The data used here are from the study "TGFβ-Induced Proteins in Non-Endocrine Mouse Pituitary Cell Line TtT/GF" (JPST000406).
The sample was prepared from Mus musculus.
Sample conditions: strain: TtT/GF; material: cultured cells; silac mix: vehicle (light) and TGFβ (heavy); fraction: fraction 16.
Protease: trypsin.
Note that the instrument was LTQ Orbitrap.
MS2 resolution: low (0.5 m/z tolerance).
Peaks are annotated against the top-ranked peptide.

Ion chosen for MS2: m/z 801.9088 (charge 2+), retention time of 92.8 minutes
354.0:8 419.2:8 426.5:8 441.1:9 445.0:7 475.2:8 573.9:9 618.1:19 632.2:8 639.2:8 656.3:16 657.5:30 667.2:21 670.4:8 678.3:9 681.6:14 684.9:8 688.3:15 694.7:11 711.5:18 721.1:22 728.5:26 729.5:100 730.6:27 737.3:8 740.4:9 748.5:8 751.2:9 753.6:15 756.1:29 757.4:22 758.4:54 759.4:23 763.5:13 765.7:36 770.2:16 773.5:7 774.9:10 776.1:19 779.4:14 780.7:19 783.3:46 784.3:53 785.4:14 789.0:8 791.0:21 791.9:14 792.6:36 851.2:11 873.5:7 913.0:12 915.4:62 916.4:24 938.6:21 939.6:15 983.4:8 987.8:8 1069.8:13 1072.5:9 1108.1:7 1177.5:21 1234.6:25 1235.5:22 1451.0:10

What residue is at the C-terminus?
K, that is, lysine.

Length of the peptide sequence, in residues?
14 residues.

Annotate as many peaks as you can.
y(7) at 915.4, y(9) +FD at 1177.5, y(10) +G at 1234.6, y(10)^2+ at 618.1, y(11)^2+ +V at 667.2, b(5) at 426.5, b(7) +FD at 688.3, b(7)-H2O at 670.4, a(8) or y(13)-H2O^2+ at 757.4, p-H2O^2+ at 792.6, y(7) 13C at 916.4, y(10) 13C at 1235.5

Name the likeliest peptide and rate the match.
{"AVVVGFDPHFSYMK(+6)": "high"}

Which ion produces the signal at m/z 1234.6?
m/z 1234.6 corresponds to y(10), i.e. the last 10 residues (GFDPHFSYMK), charge 1+.